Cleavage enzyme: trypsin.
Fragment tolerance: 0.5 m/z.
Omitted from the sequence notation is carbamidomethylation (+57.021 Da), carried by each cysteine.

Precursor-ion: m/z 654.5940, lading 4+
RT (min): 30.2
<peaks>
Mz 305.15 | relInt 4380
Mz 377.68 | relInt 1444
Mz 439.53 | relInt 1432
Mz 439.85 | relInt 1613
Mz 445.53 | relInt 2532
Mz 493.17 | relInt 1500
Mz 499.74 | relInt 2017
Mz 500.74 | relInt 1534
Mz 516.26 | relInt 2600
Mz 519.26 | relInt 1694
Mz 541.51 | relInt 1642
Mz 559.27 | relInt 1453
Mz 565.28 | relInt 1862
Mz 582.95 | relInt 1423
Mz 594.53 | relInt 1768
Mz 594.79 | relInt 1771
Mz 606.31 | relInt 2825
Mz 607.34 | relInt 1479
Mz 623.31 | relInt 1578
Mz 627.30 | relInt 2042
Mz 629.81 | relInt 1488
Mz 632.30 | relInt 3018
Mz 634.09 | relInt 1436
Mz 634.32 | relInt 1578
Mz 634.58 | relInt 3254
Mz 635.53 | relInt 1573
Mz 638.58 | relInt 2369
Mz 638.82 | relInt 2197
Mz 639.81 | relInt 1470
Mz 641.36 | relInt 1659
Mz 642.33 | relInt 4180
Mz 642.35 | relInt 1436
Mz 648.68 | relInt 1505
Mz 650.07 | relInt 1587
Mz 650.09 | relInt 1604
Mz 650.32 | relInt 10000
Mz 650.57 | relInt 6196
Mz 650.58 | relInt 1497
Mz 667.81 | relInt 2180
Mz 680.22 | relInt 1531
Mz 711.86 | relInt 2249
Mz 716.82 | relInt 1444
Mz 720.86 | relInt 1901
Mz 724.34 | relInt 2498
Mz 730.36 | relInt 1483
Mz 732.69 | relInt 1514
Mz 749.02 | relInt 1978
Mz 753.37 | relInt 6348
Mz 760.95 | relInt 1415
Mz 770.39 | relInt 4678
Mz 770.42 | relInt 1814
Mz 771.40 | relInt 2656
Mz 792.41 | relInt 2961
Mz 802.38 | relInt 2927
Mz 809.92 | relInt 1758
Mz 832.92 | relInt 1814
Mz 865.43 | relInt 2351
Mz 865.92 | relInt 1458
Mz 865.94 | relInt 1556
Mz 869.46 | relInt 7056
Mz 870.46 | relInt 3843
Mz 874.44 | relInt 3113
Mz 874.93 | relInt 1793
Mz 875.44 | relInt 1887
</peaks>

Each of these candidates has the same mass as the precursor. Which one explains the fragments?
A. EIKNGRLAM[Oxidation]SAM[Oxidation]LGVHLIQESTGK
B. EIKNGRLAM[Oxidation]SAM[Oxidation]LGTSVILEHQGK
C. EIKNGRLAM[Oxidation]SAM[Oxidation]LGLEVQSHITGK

C = EIKNGRLAM[Oxidation]SAM[Oxidation]LGLEVQSHITGK. b and y ion matches: 15 for A, 14 for B and 19 for C.

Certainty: 99%
Annotation: 650.32 = precursor-H2O++++; 869.46 = y8; 753.37 = b14++ or y7-NH3; 770.39 = y7; 305.15 = y3; 642.33 = y6; 870.46 = y8 isotope; 874.44 = b16++; 724.34 = b13++; 667.81 = b12++; 594.53 = b11++; 641.36 = y12++